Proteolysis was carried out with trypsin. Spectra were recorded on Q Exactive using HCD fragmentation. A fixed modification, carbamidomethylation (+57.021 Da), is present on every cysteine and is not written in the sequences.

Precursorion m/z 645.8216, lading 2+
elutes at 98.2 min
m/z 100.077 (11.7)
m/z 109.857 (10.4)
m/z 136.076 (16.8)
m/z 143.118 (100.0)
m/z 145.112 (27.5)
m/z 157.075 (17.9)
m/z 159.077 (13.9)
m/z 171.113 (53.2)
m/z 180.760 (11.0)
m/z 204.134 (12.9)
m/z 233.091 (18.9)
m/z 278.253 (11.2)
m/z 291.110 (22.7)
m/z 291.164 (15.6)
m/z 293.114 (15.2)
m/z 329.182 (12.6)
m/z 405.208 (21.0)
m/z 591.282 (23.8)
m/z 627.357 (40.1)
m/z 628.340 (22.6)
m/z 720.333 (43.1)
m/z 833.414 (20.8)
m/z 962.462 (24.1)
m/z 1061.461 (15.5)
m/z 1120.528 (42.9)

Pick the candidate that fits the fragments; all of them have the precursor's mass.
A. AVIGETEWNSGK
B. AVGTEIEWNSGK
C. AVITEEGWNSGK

AVGTEIEWNSGK, option B. Totals of matched b and y ions: 7 for A, 10 for B and 6 for C.

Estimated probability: 0.99
Ion assignments: 204.134 y2, 291.164 y3, 405.208 y4, 591.282 y5, 720.333 y6, 833.414 y7, 962.462 y8, 1120.528 y10, 171.113 b2, 329.182 b4, 143.118 a2, 159.077 internal GT